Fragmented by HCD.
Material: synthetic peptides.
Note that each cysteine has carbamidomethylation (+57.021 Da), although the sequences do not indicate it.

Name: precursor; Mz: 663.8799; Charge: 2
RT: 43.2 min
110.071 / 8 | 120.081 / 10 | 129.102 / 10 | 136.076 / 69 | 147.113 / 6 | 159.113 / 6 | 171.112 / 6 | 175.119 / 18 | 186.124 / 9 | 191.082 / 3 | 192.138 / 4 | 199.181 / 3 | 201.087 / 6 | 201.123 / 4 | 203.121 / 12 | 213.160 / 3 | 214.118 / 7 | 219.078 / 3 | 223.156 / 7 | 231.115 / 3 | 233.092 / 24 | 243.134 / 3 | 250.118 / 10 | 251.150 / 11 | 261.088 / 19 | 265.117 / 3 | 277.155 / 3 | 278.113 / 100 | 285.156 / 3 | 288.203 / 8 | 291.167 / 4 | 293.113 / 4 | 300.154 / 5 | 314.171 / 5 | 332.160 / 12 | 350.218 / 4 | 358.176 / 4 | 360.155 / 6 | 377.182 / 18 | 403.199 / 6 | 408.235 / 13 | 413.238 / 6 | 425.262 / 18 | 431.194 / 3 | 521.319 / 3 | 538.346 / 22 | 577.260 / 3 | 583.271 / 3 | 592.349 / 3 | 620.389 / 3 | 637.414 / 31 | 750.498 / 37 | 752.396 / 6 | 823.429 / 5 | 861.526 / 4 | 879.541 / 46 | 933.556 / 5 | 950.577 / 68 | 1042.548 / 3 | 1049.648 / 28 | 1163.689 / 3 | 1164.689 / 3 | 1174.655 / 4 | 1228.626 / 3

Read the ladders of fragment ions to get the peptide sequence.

The precursor sits at m/z 663.8799 with charge 2+, so the neutral mass is 1325.745 Da.

Starting from water plus a proton (19.018), the y series reads from the C-terminus:
y1 175.119: +156.101 = R
y2 288.203: +113.084 = L/I
y3 425.262: +137.059 = H
y4 538.346: +113.084 = L/I
y5 637.414: +99.068 = V
y6 750.498: +113.084 = L/I
y7 879.541: +129.043 = E
y8 950.577: +71.036 = A
y9 1049.648: +99.071 = V
y10 1163.689: +114.041 = N
Mass difference, last y ion to MH+: 163.06 = Y

b-ion ladder, read starting at the N-terminus, from a single proton (1.007):
b2 278.113: +277.106 = tentatively N + Y, order unknown
b3 377.182: +99.069 = V
b5 577.260: +200.078 = tentatively A + E, order unknown

So the match is YNVAEIVIHIR, and its mass works out to 1325.746 Da. Caveat: nothing in these steps tells L from I.

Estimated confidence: almost certain
Identified fragments:
110.071 → immonium H
136.076 → immonium Y
171.112 → VA internal
175.119 → y1
186.124 → NV-28 internal
201.087 → AE internal
213.160 → IV internal
214.118 → NV internal
223.156 → IH-28 internal
243.134 → EI internal
250.118 → a2
251.150 → IH internal
261.088 → b2-17
278.113 → b2
285.156 → NVA internal
288.203 → y2
300.154 → VAE internal
314.171 → AEI internal
350.218 → VIH internal
360.155 → b3-17
377.182 → b3
408.235 → y3-17
413.238 → VAEI internal
425.262 → y3
431.194 → b4-17
521.319 → y4-17
538.346 → y4
577.260 → b5
620.389 → y5-17
637.414 → y5
750.498 → y6
861.526 → y7-18
879.541 → y7
933.556 → y8-17
950.577 → y8
1049.648 → y9
1163.689 → y10
1164.689 → y10+i